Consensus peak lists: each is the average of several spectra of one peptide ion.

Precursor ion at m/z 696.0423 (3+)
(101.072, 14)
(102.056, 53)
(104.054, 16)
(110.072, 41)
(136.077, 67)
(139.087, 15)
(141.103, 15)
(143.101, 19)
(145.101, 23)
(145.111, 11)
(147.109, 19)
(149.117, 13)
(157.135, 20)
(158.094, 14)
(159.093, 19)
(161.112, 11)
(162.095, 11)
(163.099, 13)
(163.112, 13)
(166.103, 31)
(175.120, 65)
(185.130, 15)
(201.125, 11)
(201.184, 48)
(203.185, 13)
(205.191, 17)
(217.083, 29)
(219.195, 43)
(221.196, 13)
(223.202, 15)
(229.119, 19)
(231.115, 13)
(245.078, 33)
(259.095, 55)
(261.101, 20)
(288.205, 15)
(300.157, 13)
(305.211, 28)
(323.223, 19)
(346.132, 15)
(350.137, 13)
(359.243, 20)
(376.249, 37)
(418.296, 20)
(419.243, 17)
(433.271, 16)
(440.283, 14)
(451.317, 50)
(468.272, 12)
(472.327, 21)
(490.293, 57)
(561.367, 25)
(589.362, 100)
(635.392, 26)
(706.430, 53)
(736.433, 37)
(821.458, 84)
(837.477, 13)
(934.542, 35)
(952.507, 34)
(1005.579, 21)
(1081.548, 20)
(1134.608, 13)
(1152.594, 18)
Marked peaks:
  175.12 y1 +R
  288.21 y2 +L
  359.24 y3 +A
  472.33 y4 +I
  635.39 y5 +Y
  706.43 y6 +A
  821.46 y7 +D
  934.54 y8 +I
  1005.58 y9 +A
  1134.61 y10 +E
  376.25 b1 +[iTRAQ8plex]-A
  433.27 b2 +G
  490.29 b3 +G
  589.36 b4 +V
  736.43 b5 +F
  837.48 b6 +T
  952.51 b7 +D
  1081.55 b8 +E
  1152.59 b9 +A
  158.09 y1-NH3
  561.37 a4
  157.14 int. AI-CO
  185.13 int. AI
  201.13 int. ID-CO
  217.08 int. TD
  229.12 int. ID
  245.08 int. DE
  300.16 int. AID
  346.13 int. TDE
  350.14 int. DAY
  102.06 imm E
  136.08 imm Y
  305.21 whole tag
Interpretation: [iTRAQ8plex]-AGGVFTDEAIDAYIALR - 99%
Modifications: an iTRAQ 8-plex tag on the N-terminus
Formula: C87[13C]7H148N23[15N]O29
Monoisotopic mass: 2085.1049 Da
Source protein: Glutamine synthetase (glnA, P0A9C5)
Protein positions: 431-447

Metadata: This one is from Escherichia coli. Which fragmentation method? HCD.